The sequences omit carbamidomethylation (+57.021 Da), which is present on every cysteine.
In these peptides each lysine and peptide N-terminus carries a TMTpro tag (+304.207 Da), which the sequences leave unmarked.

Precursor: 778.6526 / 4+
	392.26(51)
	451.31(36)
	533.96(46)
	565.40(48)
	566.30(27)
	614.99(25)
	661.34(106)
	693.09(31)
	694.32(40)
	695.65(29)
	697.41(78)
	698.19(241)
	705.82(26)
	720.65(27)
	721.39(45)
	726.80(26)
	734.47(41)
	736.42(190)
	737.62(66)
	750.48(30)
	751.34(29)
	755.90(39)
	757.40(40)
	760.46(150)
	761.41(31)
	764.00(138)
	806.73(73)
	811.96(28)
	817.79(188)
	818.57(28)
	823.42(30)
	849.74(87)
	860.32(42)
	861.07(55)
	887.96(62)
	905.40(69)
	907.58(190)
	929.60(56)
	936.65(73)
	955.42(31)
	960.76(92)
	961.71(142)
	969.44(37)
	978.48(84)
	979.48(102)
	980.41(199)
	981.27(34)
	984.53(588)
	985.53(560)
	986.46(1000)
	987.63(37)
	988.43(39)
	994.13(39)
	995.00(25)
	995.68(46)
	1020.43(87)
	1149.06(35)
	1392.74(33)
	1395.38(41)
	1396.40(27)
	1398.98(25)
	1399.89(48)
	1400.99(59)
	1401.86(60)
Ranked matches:
1. SPGDEDDKDCKEEENK, probability 99%
Calculated mass: 3110.5820 Da; Matched intensity: 25%; Bonds covered: 8 of 15; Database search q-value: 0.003; Protein: Hepatoma-derived growth factor-related protein 3 (HDGFL3, Q9Y3E1); Protein's organism: Homo sapiens; Observed mass: 3110.581 Da
Peak assignments:
y1+	451.31
y2+	565.40
y3+	694.32
y4+	823.42
y9+++	698.19
y10+++	736.42
y12+++	817.79
y15+++	907.58
b1+	392.26
b4+	661.34
b6+	905.40
b7+	1020.43
b12+++	764.00
b14+++	849.74

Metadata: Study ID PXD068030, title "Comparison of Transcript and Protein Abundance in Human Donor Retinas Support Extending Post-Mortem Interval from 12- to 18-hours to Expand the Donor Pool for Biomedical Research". Organism of origin: Homo sapiens. Sample details: material: retina (macular punch inferior to fovea); mixed in multiplex: post-mortem interval 12 h and 18 h, 7 donors; fraction: high pH fraction 22% acetonitrile. Digested with trypsin. Fragment spectra were generated by CID and measured on Orbitrap Eclipse. The fragment scans are low resolution (about ±0.5 m/z).